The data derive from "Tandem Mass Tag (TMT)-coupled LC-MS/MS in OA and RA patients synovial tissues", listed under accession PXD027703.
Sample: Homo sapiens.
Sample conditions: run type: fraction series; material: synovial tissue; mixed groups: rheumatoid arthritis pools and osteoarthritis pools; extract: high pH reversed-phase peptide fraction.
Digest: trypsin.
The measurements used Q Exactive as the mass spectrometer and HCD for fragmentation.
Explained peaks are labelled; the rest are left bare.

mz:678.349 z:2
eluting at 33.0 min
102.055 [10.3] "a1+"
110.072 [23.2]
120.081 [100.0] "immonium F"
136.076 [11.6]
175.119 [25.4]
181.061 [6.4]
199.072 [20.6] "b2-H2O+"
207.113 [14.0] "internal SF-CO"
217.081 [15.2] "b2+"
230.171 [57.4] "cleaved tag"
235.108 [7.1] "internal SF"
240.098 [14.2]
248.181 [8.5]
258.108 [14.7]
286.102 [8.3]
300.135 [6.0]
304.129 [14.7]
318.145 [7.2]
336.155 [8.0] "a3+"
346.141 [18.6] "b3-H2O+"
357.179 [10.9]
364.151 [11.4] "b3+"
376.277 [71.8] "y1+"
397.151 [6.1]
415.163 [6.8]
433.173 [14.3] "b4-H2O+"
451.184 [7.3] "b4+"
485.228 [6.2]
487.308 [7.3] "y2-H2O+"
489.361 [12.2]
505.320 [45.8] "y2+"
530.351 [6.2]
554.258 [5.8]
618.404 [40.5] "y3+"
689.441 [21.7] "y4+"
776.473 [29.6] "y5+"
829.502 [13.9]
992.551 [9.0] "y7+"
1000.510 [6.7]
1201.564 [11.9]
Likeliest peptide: [Acetyl]-SSFSESALEK[TMT6plex]
Certainty: near certain
Other possibilities: none found
Mods: acetylation on the N-terminus and a TMT 6/10/11-plex tag on K10; Calculated monoisotopic mass: 1354.6819 Da; From protein: Regulation of nuclear pre-mRNA domain-containing protein 1B (RPRD1B, Q9NQG5); Residues whose order the peaks leave open: S1-S2